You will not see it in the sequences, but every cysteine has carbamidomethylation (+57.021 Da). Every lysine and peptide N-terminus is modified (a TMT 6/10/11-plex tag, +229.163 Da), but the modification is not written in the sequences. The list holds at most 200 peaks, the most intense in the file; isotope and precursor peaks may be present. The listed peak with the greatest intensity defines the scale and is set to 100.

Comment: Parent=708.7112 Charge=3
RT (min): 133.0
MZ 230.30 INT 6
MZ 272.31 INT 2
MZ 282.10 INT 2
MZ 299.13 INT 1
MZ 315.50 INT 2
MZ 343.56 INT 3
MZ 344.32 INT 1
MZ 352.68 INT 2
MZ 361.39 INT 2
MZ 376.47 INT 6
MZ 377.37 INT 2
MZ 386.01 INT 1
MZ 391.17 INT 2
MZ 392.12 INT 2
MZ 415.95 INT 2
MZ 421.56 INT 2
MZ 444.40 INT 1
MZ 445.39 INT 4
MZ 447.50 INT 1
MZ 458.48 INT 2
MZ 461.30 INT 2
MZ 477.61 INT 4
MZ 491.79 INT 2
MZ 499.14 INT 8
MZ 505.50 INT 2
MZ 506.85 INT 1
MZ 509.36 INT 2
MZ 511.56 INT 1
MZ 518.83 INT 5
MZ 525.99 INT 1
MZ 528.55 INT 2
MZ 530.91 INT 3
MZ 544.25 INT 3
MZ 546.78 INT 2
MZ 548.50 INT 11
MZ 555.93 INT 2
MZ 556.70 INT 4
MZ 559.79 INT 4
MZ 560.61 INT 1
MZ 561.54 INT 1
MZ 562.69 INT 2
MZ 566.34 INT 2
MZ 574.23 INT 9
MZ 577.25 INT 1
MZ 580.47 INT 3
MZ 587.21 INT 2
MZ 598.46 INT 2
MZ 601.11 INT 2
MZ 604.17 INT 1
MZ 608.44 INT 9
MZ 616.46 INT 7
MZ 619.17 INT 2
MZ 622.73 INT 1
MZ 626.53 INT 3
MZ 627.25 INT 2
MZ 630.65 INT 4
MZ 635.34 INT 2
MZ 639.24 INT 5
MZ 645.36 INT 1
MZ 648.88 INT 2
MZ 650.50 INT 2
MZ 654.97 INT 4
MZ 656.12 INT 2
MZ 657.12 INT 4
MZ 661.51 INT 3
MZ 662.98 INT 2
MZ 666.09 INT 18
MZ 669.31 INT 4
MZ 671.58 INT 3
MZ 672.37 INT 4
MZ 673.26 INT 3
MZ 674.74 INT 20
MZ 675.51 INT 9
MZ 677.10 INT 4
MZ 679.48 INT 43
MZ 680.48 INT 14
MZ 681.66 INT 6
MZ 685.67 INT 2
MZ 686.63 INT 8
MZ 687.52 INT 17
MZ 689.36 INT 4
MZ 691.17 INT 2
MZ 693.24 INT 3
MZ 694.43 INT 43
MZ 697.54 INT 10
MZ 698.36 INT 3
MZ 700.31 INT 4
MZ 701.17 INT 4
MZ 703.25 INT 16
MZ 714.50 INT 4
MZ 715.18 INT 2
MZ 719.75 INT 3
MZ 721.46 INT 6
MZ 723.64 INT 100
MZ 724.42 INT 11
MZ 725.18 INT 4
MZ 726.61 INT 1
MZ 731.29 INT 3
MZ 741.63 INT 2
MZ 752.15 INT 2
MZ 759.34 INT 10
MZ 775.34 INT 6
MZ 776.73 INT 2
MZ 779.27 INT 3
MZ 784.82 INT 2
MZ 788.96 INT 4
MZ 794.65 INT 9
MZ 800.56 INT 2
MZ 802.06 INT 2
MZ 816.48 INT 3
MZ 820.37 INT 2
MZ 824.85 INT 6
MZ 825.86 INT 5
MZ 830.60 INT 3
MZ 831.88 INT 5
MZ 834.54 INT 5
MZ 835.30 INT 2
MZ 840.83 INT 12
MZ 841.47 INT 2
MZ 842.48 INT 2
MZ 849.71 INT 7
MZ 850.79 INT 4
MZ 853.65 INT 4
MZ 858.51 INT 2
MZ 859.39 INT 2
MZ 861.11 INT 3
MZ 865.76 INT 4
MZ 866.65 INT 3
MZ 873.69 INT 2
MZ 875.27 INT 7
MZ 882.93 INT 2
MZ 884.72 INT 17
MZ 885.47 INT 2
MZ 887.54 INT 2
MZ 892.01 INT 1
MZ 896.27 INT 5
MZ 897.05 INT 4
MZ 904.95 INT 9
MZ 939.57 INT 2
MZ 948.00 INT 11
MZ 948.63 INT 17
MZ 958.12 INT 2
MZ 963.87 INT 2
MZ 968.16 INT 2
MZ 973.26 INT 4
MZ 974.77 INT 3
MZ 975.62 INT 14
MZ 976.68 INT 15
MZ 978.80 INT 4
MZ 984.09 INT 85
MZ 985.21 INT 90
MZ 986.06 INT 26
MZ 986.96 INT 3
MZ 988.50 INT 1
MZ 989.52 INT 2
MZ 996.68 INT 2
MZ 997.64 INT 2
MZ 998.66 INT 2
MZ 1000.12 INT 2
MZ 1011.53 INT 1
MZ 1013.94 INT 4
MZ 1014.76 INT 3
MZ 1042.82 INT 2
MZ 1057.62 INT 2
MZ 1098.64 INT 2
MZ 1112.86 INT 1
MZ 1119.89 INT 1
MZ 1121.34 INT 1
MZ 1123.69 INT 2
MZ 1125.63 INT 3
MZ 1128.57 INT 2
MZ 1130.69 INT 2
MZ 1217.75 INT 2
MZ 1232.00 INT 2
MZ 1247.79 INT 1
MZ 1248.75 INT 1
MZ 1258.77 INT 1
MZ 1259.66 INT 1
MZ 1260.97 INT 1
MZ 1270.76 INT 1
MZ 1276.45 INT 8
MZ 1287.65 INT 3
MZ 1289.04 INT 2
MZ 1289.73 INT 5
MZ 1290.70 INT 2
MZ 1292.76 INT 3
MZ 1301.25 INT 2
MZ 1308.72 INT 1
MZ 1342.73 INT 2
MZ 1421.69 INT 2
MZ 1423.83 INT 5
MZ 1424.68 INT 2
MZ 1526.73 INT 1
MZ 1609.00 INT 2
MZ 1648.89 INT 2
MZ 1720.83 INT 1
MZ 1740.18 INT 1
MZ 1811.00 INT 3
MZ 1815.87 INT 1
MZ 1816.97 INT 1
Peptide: SQYLQFQLADMATK and a sodium ion in place of a proton (+21.982 Da), position not fixed by the fragments (confidence 40%)
Precursor neutral mass: 2123.112 Da
Interpreted peaks: 376.47 (y1), 377.37 (y1 isotope), 445.39 (b2), 499.14 (b6++), 548.50 (y3), 580.47 (a3), 608.44 (b3), 661.51 (y4-H2O), 679.48 (y4), 680.48 (y4 isotope), 721.46 (b4), 723.64 (b10++), 759.34 (y11++), 816.48 (y5), 840.83 (y12++), 904.95 (y13++), 996.68 (b6), 997.64 (b6 isotope), 1128.57 (y8)

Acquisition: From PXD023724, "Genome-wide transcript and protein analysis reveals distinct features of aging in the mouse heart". Sample species: Mus musculus. Whole hearts lysed in SDS buffer, reduced/alkylated, methanol/chloroform precipitated, Lys-C/trypsin digested, TMT 10-plex labelled, basic reversed-phase fractionated into 24 fractions, LC-MS/MS on Orbitrap Fusion. Sample details: strain: Diversity Outbred; material: heart; mixed in run: 10 mice of ages 6, 12 and 18 months, both sexes. The proteins had been digested by trypsin. The measurements used Orbitrap Fusion as the mass spectrometer and CID for fragmentation. The fragment scans are low resolution (about ±0.5 m/z).